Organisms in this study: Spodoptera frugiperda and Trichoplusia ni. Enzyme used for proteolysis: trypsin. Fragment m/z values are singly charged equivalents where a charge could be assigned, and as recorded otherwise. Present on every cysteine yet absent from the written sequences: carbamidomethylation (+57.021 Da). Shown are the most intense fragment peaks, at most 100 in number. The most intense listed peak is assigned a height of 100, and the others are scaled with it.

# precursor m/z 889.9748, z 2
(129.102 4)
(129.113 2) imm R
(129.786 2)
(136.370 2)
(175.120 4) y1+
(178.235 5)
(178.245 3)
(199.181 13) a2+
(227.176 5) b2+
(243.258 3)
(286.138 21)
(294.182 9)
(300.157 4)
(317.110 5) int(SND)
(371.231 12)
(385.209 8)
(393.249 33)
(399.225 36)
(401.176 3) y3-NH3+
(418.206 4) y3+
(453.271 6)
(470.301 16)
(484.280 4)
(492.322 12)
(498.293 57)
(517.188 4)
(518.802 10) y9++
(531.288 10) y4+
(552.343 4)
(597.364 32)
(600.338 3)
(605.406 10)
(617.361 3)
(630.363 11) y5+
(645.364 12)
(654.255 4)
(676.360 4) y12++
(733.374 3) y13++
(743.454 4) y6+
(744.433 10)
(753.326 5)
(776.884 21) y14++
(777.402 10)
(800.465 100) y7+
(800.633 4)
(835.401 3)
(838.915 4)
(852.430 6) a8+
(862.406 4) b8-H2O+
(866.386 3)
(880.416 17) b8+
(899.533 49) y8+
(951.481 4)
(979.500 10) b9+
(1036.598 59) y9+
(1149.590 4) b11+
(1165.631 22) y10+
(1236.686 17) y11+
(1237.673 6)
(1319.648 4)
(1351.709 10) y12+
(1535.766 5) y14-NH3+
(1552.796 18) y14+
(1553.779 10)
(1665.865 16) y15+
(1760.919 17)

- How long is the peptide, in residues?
  A total of 16 residues.

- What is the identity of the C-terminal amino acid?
  R, arginine.

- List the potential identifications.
  ILSNDAEHVGLVINER
P(correct): 99%

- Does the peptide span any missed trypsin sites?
  None.

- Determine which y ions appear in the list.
  y1, y3, y4, y5, y6, y7, y8, y9, y10, y11, y12, y13, y14 and y15.

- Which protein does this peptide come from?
  Protein BCCIP homolog (LOC113494719, A0A7E5VKX2, Trichoplusia ni), residues 155 to 170 (shared; other genes: 1).